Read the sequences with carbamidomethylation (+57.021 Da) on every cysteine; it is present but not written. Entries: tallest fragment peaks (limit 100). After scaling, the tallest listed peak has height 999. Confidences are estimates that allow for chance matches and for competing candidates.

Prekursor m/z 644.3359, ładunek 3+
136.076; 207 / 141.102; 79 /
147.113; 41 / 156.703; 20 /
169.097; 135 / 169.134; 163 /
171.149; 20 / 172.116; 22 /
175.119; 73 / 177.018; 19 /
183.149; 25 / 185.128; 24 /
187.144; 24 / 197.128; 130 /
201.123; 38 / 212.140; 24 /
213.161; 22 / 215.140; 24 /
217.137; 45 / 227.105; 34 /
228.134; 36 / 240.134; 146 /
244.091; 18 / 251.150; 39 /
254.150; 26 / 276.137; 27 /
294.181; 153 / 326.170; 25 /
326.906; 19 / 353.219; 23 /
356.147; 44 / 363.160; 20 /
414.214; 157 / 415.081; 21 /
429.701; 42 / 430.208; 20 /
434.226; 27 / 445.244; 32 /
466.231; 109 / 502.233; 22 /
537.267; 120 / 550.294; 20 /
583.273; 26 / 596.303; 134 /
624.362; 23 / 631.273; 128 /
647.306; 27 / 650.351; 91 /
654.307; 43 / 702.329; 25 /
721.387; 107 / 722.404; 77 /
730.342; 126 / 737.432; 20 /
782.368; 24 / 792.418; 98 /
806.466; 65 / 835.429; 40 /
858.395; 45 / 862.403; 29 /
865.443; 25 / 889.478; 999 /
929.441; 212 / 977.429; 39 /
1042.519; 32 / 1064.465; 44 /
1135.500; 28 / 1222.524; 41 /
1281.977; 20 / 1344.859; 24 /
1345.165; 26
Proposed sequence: M(ox)KPEEVQALPAALAGDFK
Conf.: secure
Theoretical neutral mass: 1929.9870 Da | Precursor mass error: -0.6 ppm | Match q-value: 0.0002 | Precursor neutral mass: 1929.986 Da
Marked peaks:
PA-CO internal: 141.102
y1: 147.113
PA internal: 169.097
AL internal: 185.128
b2-CH4SO: 212.140
PE internal: 227.105
VQ internal: 228.134
PAA internal: 240.134
AGD internal: 244.091
b2: 276.137
y2: 294.181
ALPA internal: 353.219
PEE internal: 356.147
b7(2+): 429.701
y9(2+): 445.244
y4: 466.231
b4: 502.233
y5: 537.267
PEEVQ internal: 583.273
b5: 631.273
y6: 650.351
PEEVQA internal: 654.307
y7: 721.387
b6: 730.342
y8: 792.418
b7: 858.395
b8-CH4SO: 865.443
y9: 889.478
b8: 929.441
b9: 1042.519

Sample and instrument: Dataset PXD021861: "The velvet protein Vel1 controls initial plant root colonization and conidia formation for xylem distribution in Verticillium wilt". The specimen is from Verticillium dahliae JR2. Experimental condition: strain: JR2; material: mycelium; medium: potato dextrose medium; time: 72 h growth; extract: GFP-Trap affinity pull-down. Digestion enzyme: trypsin. MS instrument: Q Exactive HF. Where isotope peaks gave a fragment's charge, it was converted to its singly charged m/z.